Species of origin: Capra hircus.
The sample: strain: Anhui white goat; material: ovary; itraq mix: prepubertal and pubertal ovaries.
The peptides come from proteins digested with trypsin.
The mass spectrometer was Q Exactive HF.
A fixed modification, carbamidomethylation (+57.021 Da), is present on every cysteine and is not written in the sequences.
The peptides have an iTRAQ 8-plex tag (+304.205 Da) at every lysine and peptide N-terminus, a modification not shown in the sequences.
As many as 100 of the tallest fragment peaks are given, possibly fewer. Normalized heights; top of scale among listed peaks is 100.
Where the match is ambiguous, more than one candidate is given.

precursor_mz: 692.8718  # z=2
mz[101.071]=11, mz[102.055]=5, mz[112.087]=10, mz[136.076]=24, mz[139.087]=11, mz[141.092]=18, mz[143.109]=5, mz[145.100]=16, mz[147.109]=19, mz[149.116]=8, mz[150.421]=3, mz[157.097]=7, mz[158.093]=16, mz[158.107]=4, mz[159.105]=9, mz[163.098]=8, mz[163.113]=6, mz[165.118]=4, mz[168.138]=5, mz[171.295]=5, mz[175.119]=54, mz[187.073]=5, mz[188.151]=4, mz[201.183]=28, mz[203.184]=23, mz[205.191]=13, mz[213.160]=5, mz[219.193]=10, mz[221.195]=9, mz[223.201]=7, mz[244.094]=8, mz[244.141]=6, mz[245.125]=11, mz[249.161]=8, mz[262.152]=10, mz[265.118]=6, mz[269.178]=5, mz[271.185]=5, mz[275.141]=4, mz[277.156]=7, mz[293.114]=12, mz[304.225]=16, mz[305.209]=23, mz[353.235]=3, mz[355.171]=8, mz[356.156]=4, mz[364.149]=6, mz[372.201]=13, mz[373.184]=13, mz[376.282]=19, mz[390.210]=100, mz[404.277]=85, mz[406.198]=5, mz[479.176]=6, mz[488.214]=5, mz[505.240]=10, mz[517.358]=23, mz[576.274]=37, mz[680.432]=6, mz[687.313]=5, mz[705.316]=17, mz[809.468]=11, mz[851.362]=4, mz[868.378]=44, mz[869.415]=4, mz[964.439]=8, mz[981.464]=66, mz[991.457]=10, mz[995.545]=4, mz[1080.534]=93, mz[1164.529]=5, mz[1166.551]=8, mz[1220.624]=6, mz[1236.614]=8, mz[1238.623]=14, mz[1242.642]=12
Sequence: VIYEADQSR
Confidence in the match: 0.99
Precursor error: -0.8 ppm
Intensity explained: 60%
Bonds covered: 8 of 8
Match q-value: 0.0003
Stretches of unproven order: none
Marked peaks: 101.071 = Q immonium | 102.055 = E immonium | 112.087 = R-NH3 immonium | 136.076 = Y immonium | 158.093 = y_1-NH3 | 175.119 = y_1 | 187.073 = internal-AD | 244.094 = internal-DQ | 244.141 = y_2-H2O | 245.125 = y_2-NH3 | 249.161 = internal-IY-CO | 262.152 = y_2 | 265.118 = internal-YE-CO | 277.156 = internal-IY | 293.114 = internal-YE | 364.149 = internal-YEA | 372.201 = y_3-H2O | 373.184 = y_3-NH3 | 376.282 = a_1 | 390.210 = y_3 | 404.277 = b_1 | 406.198 = internal-IYE | 479.176 = internal-YEAD | 488.214 = y_4-NH3 | 505.240 = y_4 | 517.358 = b_2 | 576.274 = y_5 | 680.432 = b_3 | 687.313 = y_6-H2O | 705.316 = y_6 | 809.468 = b_4 | 851.362 = y_7-NH3 | 868.378 = y_7 | 964.439 = y_8-NH3 | 981.464 = y_8 | 995.545 = b_6